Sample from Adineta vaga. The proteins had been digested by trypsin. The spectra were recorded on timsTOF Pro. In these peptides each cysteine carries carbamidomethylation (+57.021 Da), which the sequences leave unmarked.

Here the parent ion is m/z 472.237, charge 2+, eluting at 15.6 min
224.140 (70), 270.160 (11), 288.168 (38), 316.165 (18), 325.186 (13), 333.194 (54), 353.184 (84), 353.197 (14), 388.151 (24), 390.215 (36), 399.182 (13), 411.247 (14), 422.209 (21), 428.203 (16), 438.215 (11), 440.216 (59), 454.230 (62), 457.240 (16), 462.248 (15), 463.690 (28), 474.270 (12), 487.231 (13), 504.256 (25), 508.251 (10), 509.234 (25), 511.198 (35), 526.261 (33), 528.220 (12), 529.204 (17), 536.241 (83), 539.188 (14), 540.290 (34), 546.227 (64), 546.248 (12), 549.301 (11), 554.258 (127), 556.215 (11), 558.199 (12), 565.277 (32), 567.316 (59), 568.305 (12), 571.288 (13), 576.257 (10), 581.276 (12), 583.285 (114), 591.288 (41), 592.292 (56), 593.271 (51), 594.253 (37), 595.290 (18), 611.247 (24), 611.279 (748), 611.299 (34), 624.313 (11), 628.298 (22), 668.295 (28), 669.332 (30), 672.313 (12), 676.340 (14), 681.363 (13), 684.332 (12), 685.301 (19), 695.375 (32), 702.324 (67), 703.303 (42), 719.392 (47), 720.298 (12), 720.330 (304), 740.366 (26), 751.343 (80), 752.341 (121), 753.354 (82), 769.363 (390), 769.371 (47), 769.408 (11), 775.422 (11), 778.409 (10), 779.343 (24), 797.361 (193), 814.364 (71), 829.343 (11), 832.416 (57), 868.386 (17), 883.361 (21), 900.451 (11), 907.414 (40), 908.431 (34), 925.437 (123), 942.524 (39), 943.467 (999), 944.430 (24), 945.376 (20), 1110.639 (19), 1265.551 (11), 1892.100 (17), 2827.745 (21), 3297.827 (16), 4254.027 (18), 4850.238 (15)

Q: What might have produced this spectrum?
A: (pyro)-QLQSNGWK
Confidence: 0.99
Alternatives: none close

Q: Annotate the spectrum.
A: 333.19 is y2, 390.22 is y3, 504.26 is y4, 591.29 is y5, 353.18 is b3, 440.22 is b4, 554.26 is b5, 611.28 is b6, 797.36 is b7, 316.17 is y2-NH3, 487.23 is y4-NH3, 702.32 is y6-NH3, 422.21 is b4-H2O, 536.24 is b5-H2O, 593.27 is b6-H2O, 594.25 is b6-NH3, 779.34 is b7-H2O, 325.19 is a3, 526.26 is a5, 583.29 is a6, 769.36 is a7, 943.47 is p

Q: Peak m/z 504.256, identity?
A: The peak at m/z 504.256 belongs to y4, i.e. the last 4 residues (NGWK), charge 1+.